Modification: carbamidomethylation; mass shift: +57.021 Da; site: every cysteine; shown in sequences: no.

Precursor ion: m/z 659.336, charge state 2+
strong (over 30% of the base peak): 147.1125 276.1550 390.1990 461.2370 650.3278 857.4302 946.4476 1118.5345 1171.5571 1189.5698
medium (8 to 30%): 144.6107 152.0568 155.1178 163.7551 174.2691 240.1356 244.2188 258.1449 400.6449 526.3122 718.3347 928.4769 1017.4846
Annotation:
mz,ion
147.1125,y(1)
276.1550,y(2)
390.1990,y(3)
461.2370,y(4)
718.3347,y(6)
946.4476,y(8)
1017.4846,y(9)
1118.5345,y(10)
1189.5698,y(11)
857.4302,b(8)
928.4769,b(9)
1171.5571,b(11)
258.1449,y(2)-H2O
650.3278,prec-H2O 2+
Suggested sequence: KATADLQEANEK
Match probability: 99%
Modified residues: none | Cleavages seen: 9 of 11 | Order taken from the database: D5-L6, Q7-E8

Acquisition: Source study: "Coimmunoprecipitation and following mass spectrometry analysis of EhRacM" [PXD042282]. The biological source of the sample is Entamoeba histolytica HM-1:IMSS. The study asks which proteins bind the Rho small GTPase EhRacM, a negative regulator of macropinocytosis in Entamoeba histolytica. HA-tagged EhRacM and an empty HA vector (mock) were expressed in trophozoites, crosslinked, and immunoprecipitated with anti-HA. Three independent co-IP pairs were analysed by shotgun proteomics. Recorded for this sample: strain: HM-1:IMSS; material: trophozoites; genotype: HA-EhRacM overexpression; treatment: DSP crosslinking; medium: BIS medium; extract: anti-HA co-immunoprecipitation eluate. Cleavage enzyme: trypsin. The experiment used Orbitrap Fusion Lumos as its mass spectrometer.